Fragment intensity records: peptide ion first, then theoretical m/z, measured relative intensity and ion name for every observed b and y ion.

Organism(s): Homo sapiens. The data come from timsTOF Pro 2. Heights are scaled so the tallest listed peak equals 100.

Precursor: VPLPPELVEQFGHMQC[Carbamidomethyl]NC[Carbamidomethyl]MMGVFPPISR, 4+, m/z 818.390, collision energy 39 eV
262.151 100 y2
285.174 28 y5^2
310.213 56 b3
375.235 48 y3
407.265 32 b4
472.288 31 y4
504.318 14 b5
569.341 73 y5
633.361 32 b6
716.409 58 y6
746.445 13 b7
787.905 30 b14^2
815.477 23 y7
845.513 16 b8
851.935 21 b15^2
872.499 79 y8
931.950 48 b16^2
974.556 32 b9
988.971 34 b17^2
1003.539 24 y9
1011.435 9 y17^2
1068.987 40 b18^2
1102.614 22 b10
1134.507 20 b19^2
1134.580 18 y10
1213.520 22 y20^2
1228.538 42 b21^2
1351.606 15 b23^2

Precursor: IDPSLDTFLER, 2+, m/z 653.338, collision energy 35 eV
413.203 69 b4
665.362 76 y5
780.389 74 y6
893.473 31 y7
980.505 48 y8
1077.557 100 y9

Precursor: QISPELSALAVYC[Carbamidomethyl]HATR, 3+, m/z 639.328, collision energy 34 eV
347.204 48 y3
453.716 69 y7^2
484.263 53 y4
624.811 55 y11^2
644.293 100 y5
681.353 22 y12^2
785.390 64 b14^2
807.357 76 y6
826.430 37 b8
871.433 10 b16^2
906.425 29 y7
977.462 86 y8
1090.546 55 y9
1161.583 11 y10
1248.615 26 y11
1361.699 33 y12
1490.742 54 y13

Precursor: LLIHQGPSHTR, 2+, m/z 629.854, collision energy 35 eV
477.318 42 b4
597.310 65 y5
605.377 82 b5
654.332 88 y6
662.398 36 b6
782.390 100 y7
919.449 43 y8
1032.533 59 y9
1145.617 52 y10

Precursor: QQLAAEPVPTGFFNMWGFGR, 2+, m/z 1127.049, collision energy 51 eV
370.208 100 b3
441.246 75 b4
512.283 20 b5
622.310 65 y5
641.325 32 b6
837.446 54 b8
867.393 23 y7
1014.461 48 y8
1092.568 75 b11
1416.652 47 y12
1612.773 34 y14

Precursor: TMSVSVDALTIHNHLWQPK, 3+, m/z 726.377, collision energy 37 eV
320.127 61 b3
336.197 77 y5^2
372.224 51 y3
558.303 88 y4
637.344 53 y10^2
671.388 67 y5
729.404 68 y12^2
786.918 100 y13^2
791.360 7 b8
808.446 36 y6
879.968 43 y15^2
922.489 66 y7
929.502 58 y16^2
973.018 59 y17^2
1059.548 47 y8
1172.632 44 y9
1273.680 62 y10
1386.764 73 y11

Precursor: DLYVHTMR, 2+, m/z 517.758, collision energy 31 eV
229.118 6 b2
306.159 87 y2
392.182 47 b3
407.207 42 y3
544.266 82 y4
628.309 54 b5
643.334 86 y5
729.357 51 b6
806.398 100 y6

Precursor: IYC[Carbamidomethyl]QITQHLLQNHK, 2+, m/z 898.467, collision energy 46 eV
277.155 69 b2
398.215 92 y3
437.185 58 b3
565.244 48 b4
639.357 100 y5
678.328 83 b5
752.441 79 y6
889.500 69 y7
907.434 61 b7
1017.559 19 y8
1044.493 54 b8
1118.607 8 y9
1231.691 59 y10
1359.749 93 y11

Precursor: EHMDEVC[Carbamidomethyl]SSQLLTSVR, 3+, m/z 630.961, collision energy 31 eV
361.219 34 y3
398.149 17 b3
451.163 30 b7^2
462.267 51 y4
575.351 100 y5
642.219 37 b5
688.435 30 y6
741.287 69 b6
765.832 6 b13^2
816.494 11 y7
901.318 11 b7
903.526 24 y8
988.350 16 b8
990.558 26 y9
1150.589 12 y10
1203.441 18 b10

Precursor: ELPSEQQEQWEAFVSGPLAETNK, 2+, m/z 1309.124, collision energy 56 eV
362.203 33 y3
491.246 80 y4
562.283 50 y5
772.420 100 y7
812.378 68 b7
829.441 49 y8
916.473 45 y9
941.421 25 b8
1015.542 45 y10
1069.480 25 b9
1162.610 29 y11
1233.647 18 y12
1362.690 24 y13

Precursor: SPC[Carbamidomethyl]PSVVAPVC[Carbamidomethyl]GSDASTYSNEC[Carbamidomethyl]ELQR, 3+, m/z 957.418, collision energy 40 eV
545.304 65 y4
628.276 46 b6
705.335 73 y5
727.344 86 b7
798.381 99 b8
858.860 95 y15^2
948.420 100 y7
994.503 32 b10
1035.452 24 y8
1484.651 70 b15

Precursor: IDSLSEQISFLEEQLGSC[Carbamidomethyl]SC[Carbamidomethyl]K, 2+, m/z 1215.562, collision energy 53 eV
394.175 84 y3
429.234 60 b4
516.266 74 b5
641.238 15 y5
698.260 65 y6
773.368 100 b7
811.344 91 y7
886.452 66 b8
939.402 46 y8
973.484 36 b9
1068.445 41 y9
1120.552 49 b10
1233.636 49 b11
1310.572 64 y11

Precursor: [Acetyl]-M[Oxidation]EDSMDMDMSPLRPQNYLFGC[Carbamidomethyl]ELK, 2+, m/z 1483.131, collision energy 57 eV
389.239 100 y3
549.270 73 y4
606.292 50 y5
652.195 72 b5
753.360 32 y6
767.222 58 b6
1013.290 81 b8
1029.507 77 y8

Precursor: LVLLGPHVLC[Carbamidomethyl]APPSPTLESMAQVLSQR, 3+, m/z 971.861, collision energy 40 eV
365.714 43 y6^2
390.210 98 y3
503.294 56 y4
602.362 47 y5
631.332 60 y11^2
635.871 56 b12^2
730.382 55 y13^2
730.421 78 y6
730.461 23 b7
801.458 49 y7
870.951 85 y16^2
932.498 20 y8
1019.530 100 y9
1092.581 28 b21^2
1148.573 12 y10
1173.681 22 b11
1362.705 31 y12